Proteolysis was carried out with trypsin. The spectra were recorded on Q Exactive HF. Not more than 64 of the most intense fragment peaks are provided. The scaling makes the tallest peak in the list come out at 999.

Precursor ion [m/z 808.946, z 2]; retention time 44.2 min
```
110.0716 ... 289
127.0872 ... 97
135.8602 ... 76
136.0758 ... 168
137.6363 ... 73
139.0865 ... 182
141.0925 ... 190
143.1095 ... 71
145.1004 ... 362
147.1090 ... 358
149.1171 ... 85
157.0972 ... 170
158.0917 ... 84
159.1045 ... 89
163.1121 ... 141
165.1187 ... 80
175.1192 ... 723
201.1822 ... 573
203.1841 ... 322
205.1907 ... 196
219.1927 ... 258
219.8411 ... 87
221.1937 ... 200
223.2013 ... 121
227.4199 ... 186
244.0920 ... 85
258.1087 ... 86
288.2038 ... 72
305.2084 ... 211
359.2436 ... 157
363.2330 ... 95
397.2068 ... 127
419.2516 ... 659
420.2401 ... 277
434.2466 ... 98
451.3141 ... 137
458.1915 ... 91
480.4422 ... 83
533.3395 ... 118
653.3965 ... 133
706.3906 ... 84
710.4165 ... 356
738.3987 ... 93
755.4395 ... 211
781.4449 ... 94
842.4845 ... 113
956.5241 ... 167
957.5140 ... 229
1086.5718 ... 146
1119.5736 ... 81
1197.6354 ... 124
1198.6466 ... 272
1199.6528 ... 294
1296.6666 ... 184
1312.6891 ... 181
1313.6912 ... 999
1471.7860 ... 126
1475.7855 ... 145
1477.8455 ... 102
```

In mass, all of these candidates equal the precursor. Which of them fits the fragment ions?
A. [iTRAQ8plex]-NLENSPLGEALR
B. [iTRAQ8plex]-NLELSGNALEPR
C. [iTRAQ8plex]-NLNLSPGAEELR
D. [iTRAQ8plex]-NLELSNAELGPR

A, which is [iTRAQ8plex]-NLENSPLGEALR.

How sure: very high, 99%
Matched peaks: 175.1192 y1, 419.2516 b1, 1199.6528 y11 isotope, 1198.6466 y11, 755.4395 y7, 1312.6891 b10-NH3, 956.5241 y9, 359.2436 y3, 397.2068 int. PLGE, 842.4845 y8, 258.1087 int. GEA, 158.0917 y1-NH3, 288.2038 y2